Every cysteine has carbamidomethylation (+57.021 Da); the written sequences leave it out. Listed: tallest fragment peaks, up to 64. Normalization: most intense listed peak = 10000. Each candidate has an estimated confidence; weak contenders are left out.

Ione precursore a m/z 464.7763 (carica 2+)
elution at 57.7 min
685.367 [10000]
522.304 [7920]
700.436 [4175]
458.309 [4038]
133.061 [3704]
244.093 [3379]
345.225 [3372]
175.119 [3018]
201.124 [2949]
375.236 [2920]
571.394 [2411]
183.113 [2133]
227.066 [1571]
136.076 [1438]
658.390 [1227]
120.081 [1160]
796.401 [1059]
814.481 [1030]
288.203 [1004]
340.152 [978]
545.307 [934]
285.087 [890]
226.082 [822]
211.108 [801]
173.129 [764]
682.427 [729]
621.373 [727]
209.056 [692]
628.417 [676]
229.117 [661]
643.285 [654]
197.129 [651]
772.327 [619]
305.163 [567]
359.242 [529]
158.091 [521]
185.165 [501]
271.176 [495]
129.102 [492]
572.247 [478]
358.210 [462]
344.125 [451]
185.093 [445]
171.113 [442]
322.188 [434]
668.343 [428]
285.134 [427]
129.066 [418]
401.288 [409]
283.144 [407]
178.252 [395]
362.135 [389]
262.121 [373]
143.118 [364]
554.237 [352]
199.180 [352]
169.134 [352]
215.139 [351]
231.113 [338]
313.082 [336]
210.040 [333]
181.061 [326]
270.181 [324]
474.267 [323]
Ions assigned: {"158.091": "y1-NH3", "175.119": "y1", "201.124": "a2", "211.108": "b2-H2O", "229.117": "b2", "271.176": "y2-NH3", "288.203": "y2", "340.152": "b3-H2O", "345.225": "y3", "458.309": "y4", "571.394": "y5", "682.427": "y6-H2O", "700.436": "y6"}
Leading candidate: EVEIIGLR (confidence 0.99)
Modifications: none; Chemical formula: C41H73N11O13; Bond coverage: 6 of 7; Observed mass: 927.538 Da; Termini: one end was not made by the enzyme; Order taken from the database: E1-V2

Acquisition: The material is from Moorella thermoacetica ATCC 39073. Experimental condition: strain: ATCC 39073. Cleaved with trypsin. For these measurements the instrument was Orbitrap Fusion Lumos and fragmentation was done by HCD.